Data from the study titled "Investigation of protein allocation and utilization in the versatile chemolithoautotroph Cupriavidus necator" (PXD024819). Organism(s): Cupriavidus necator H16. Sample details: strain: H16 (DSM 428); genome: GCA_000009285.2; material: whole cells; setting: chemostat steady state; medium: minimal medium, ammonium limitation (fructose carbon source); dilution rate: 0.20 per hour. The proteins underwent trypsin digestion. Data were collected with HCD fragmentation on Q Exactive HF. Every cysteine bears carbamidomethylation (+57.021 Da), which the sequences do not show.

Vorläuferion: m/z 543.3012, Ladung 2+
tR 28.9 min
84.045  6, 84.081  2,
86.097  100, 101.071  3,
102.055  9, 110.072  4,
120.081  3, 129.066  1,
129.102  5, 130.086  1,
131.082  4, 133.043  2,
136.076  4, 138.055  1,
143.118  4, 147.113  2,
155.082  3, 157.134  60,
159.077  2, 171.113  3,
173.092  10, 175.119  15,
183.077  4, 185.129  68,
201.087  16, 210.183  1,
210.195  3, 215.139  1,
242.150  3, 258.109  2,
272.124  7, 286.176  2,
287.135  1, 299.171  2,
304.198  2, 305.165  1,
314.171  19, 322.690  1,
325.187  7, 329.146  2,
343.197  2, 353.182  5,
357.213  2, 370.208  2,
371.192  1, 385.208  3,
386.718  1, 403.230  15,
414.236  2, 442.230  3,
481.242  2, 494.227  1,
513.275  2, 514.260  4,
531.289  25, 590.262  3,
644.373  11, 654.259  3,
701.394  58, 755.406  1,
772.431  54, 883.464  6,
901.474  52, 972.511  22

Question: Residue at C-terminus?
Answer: Arginine, R.

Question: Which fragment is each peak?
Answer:
- 175.119: y1
- 403.230: y3
- 531.289: y4
- 644.373: y5
- 322.690: y5^2
- 701.394: y6
- 772.431: y7
- 386.718: y7^2
- 901.474: y8
- 972.511: y9
- 185.129: b2
- 314.171: b3
- 385.208: b4
- 442.230: b5
- 287.135: y2-17
- 513.275: y4-18
- 514.260: y4-17
- 755.406: y7-17
- 883.464: y8-18
- 157.134: a2
- 286.176: a3
- 357.213: a4
- 414.236: a5
- 129.066: int AG
- 143.118: int GL-28
- 171.113: int GL
- 173.092: int AE-28
- 183.077: int AE-18
- 201.087: int AE
- 242.150: int LQ
- 258.109: int EAG
- 272.124: int AEA
- 299.171: int GLQ
- 329.146: int AEAG
- 370.208: int AGLQ
- 371.192: int EAGL
- 84.045: immonium E-18
- 86.097: immonium L/I
- 101.071: immonium Q
- 102.055: immonium E

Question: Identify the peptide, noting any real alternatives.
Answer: LAEAGLQVER
Certainty: high
Alternative assignments: none found